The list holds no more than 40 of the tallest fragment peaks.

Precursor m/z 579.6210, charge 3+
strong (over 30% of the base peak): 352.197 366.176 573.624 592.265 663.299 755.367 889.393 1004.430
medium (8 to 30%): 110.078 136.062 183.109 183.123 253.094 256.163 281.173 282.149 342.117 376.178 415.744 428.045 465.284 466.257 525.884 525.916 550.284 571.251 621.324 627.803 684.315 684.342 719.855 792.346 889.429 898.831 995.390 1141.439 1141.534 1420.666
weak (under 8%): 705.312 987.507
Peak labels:
  573.624 precursor-H2O+++
  889.393 y8+
  755.367 y14++
  352.197 b4-H2O+
  1004.430 y9+
  663.299 y6+
  592.265 y5+
  253.094 int(HD)
  282.149 b3-NH3+
  684.315 y12++
  719.855 y13++
  792.346 y7+
  376.178 y3+
  465.284 b5-H2O+
  571.251 y10++
  1420.666 y13-H2O+
Rank 1: QVAAILHDPEASENDK [near certain]
Mods: none | Elemental formula: C73H117N21O28 | Calculated mass: 1735.8377 Da | Bonds covered: 10 of 15 | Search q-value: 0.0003 | From protein: Fumarate hydratase class I, anaerobic (fumB, P14407) | Location: 69-84 | Species: Escherichia coli | Measured neutral mass: 1735.841 Da

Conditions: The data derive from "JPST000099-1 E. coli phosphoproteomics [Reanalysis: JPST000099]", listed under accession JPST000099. The sample derives from Escherichia coli. Conditions of this sample: extract: phosphopeptide enrichment. The proteins had been digested by trypsin. Instrument | TripleTOF 5600.